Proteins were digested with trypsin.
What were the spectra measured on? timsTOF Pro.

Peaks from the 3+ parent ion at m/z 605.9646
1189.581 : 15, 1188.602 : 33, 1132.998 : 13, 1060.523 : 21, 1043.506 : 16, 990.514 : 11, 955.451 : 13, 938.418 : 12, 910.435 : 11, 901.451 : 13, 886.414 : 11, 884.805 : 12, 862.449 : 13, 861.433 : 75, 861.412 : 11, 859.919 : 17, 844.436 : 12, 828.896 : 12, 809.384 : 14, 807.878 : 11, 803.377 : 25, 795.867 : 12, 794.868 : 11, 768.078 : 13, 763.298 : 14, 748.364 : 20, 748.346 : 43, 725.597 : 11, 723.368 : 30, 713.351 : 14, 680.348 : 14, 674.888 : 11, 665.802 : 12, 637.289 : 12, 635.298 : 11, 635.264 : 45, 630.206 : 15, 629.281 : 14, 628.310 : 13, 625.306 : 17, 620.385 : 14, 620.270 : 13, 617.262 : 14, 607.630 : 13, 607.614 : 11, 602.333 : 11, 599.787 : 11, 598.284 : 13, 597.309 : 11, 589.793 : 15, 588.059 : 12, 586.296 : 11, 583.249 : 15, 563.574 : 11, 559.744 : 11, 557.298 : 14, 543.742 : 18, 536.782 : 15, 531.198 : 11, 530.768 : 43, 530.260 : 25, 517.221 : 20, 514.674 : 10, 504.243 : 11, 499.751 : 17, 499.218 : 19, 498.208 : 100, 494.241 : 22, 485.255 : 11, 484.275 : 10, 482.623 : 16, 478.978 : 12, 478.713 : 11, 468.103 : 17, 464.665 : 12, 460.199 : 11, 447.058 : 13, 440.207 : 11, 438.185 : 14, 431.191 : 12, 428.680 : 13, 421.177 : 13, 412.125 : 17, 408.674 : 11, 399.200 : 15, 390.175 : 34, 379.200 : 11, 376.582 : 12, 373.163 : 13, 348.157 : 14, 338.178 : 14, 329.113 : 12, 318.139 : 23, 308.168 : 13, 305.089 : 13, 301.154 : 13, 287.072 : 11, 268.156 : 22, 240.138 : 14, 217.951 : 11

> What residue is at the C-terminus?
Arginine (R)

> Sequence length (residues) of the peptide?
15 residues long.

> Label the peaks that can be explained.
338.18 -> y2 +YR, 498.21 -> y3 +C[Carbamidomethyl], 635.26 -> y4 +H, 318.14 -> y4 2+, 748.36 -> y5 +L, 861.43 -> y6 +I, 1060.52 -> y8 +AQ, 530.77 -> y8 2+, 1188.60 -> y9 +Q, 723.37 -> y12 2+ +SGL, 803.38 -> y13 2+ +C[Carbamidomethyl], 859.92 -> y14 2+ +I, 628.31 -> b6, 955.45 -> b9 +QAQ, 1043.51 -> y8-NH3, 586.30 -> y9-NH3 2+, 794.87 -> y13-NH3 2+, 809.38 -> b8-H2O, 938.42 -> b9-NH3, 305.09 -> int C[Carbamidomethyl]SG

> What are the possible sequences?
PIC[Carbamidomethyl]SGLQAQILHC[Carbamidomethyl]YR [almost certain, 99%]

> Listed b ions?
b6 and b9.

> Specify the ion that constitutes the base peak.
The annotation at m/z 498.208 is y3, which stands for the last 3 residues (CYR), charge 1+.

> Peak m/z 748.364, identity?
Ion y5 is the peak at m/z 748.364: the last 5 residues (LHCYR), charge 1+.